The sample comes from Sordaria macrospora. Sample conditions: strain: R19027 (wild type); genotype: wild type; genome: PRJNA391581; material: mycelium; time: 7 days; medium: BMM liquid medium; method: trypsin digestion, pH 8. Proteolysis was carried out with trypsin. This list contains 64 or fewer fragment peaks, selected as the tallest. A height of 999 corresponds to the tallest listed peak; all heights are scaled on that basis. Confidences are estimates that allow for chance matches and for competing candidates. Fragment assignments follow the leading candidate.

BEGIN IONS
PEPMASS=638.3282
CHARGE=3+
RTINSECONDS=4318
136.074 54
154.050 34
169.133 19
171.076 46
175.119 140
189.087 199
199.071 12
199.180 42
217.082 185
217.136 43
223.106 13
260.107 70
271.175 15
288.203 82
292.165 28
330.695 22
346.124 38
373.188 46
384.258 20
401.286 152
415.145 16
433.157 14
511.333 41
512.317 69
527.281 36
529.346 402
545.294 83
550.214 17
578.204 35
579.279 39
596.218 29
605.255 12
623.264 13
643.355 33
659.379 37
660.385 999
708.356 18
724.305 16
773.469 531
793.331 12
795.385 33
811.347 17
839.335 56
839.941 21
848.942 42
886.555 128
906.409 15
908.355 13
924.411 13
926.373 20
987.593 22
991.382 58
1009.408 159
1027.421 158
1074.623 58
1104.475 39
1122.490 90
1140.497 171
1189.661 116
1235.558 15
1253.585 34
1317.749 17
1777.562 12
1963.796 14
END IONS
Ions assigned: 175.12 (y1), 288.20 (y2), 401.29 (y3), 529.35 (y4), 660.39 (y5), 330.70 (y5++), 773.47 (y6), 886.56 (y7), 987.59 (y8), 1074.62 (y9), 1189.66 (y10), 1317.75 (y11), 659.38 (y11++), 848.94 (y14++), 217.08 (b2), 346.12 (b3), 433.16 (b4), 596.22 (b5), 724.31 (b6), 839.34 (b7), 926.37 (b8), 1027.42 (b9), 1140.50 (b10), 1253.59 (b11), 271.18 (y2-NH3), 384.26 (y3-NH3), 511.33 (y4-H2O), 512.32 (y4-NH3), 643.36 (y5-NH3), 839.94 (y14-H2O++), 199.07 (b2-H2O), 415.15 (b4-H2O), 578.20 (b5-H2O), 908.36 (b8-H2O), 1009.41 (b9-H2O), 1122.49 (b10-H2O), 189.09 (a2), 811.35 (a7), 260.11 (internal-MQ), 292.17 (internal-YK), 373.19 (internal-IMQ), 136.07 (imm Y)
Ranked matches: {"SEESYKDSTLIMQLLR": "very strong, 99%"}
Formula: C82H137N21O29S
Precursor mass error: +0.8 ppm
Matched intensity: 88%
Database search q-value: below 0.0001
Species: Sordaria macrospora
Neutral mass: 1911.963 Da
Stretches of unproven order: S1-E2